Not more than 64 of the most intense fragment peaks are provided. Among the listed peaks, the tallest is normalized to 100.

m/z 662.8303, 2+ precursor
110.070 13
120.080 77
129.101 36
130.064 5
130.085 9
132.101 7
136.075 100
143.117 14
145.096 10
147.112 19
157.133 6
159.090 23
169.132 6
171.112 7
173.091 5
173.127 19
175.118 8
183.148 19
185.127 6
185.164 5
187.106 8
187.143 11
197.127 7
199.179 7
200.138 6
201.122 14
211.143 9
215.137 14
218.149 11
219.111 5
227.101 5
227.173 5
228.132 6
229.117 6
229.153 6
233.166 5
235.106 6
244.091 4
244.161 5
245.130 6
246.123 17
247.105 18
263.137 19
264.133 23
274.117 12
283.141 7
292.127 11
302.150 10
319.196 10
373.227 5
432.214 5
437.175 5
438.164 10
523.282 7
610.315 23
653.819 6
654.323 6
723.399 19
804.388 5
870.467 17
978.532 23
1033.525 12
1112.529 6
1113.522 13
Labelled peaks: 120.080 imm F | 129.101 y1-H2O | 130.085 y1-NH3 | 136.075 imm Y | 145.096 internal TA-CO | 147.112 y1 | 173.091 internal TA | 200.138 y2-H2O | 201.122 y2-NH3 | 218.149 y2 | 264.133 a2 | 274.117 b2-H2O | 292.127 b2 | 319.196 y3 | 437.175 b3-H2O | 438.164 b3-NH3 | 523.282 y5 | 610.315 y6 | 653.819 precursor-H2O^2+ | 654.323 precursor-H2O^2+ M+1 | 723.399 y7 | 870.467 y8 | 1033.525 y9
Matches:
#1 QYYFLSGFTAK: 99%
PTMs: none
Theoretical neutral mass: 1323.6499 Da
Bond coverage: 8 of 10
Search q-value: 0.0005
Precursor neutral mass: 1323.646 Da
Order taken from the database: Q1-Y2, G7-F8

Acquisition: Experimental condition: organism: human gut metagenome; material: feces (ex vivo cultured gut microbiota). Protease used: trypsin. Instrument and fragmentation method: Orbitrap Exploris 480, HCD.